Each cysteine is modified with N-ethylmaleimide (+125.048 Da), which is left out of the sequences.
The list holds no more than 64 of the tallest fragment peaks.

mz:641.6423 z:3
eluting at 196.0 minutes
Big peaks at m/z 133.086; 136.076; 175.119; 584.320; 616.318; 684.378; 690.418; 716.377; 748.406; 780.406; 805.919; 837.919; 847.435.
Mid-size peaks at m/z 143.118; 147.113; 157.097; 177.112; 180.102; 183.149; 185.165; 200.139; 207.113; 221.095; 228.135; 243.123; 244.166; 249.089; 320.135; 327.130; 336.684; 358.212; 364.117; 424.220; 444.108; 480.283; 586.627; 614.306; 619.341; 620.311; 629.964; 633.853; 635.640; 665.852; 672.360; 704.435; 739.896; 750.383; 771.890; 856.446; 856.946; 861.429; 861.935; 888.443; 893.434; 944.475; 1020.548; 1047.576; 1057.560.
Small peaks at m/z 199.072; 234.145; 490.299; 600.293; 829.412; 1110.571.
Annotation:
175.119	y1
672.360	y4
336.684	y4^2
616.318	y9^2
665.852	y10^2
716.377	y11^2
780.406	y12^2
837.919	y13^2
888.443	y14^2
249.089	b2
364.117	b3
584.320	y9-CH4SO^2
633.853	y10-CH4SO^2
684.378	y11-CH4SO^2
748.406	y12-CH4SO^2
771.890	y12-NH3^2
805.919	y13-CH4SO^2
829.412	y13-NH3^2
856.446	y14-CH4SO^2
221.095	a2
620.311	p-CH4SO^3
635.640	p-H2O^3
856.946	y14-CH4SO^2+i
Interpretation: M[Oxidation]TDQTVAM[Oxidation]LLDCIRR, probability 99%
Elemental formula: C78H135N23O27S3; Share of listed intensity explained: 44%; Bond coverage: 8 of 14; Protein: C11.1, isoform A (c11.1, Q9W350); Taxon: Drosophila melanogaster; Precursor neutral mass: 1921.905 Da

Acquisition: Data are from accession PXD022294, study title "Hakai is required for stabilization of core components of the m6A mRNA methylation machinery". Organism of origin: Drosophila melanogaster. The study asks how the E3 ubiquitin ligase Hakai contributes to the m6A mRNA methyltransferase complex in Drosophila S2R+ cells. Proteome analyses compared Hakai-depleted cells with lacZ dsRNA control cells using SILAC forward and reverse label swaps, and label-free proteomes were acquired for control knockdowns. Experimental condition: strain: S2R+; material: cells; genotype: control knockdown (lacZ dsRNA). For digestion, trypsin was used. Run on Q Exactive Plus, fragmented with HCD.